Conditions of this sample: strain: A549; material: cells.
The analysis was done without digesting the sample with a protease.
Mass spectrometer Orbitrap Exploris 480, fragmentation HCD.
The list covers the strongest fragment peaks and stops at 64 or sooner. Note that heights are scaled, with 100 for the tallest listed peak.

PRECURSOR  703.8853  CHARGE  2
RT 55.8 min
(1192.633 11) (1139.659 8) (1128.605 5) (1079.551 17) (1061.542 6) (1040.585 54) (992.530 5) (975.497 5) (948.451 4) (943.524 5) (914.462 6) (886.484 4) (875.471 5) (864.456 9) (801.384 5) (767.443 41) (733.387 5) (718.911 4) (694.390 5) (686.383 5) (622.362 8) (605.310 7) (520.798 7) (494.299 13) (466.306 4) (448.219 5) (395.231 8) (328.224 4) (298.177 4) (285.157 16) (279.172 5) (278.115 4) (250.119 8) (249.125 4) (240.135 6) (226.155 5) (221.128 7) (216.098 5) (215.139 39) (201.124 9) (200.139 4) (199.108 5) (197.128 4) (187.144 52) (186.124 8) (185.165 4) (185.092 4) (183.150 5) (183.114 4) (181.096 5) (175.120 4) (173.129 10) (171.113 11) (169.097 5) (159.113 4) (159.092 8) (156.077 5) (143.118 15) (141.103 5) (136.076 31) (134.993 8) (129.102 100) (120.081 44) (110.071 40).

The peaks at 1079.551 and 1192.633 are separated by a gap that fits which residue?
The distance between the peaks is 113.082, which fits the residue mass of leucine or isoleucine (L/I), 113.084.

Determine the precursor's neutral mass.
The neutral mass is 1405.756 Da, from (m/z − 1.00728) × 2.

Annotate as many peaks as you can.
120.081 = F immonium, 187.144 = a2, 197.128 = b2-H2O, 215.139 = b2, 279.172 = y2, 328.224 = b3, 622.362 = y6, 733.387 = y7-NH3, 864.456 = y8, 975.497 = y9-NH3, 992.530 = y9, 1061.542 = y10-H2O, 1079.551 = y10, 1128.605 = b11, 1192.633 = y11

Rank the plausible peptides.
TLLSQNQGGKTFI
Confidence: 99%
Looks chimeric with: GINYQPPTVVPGGDLAKVQR/3 at m/z 703.72, with 171.113 = b2, 175.120 = y1, 285.157 = b3, 448.219 = b4, 1040.585 = y10, 1139.659 = y11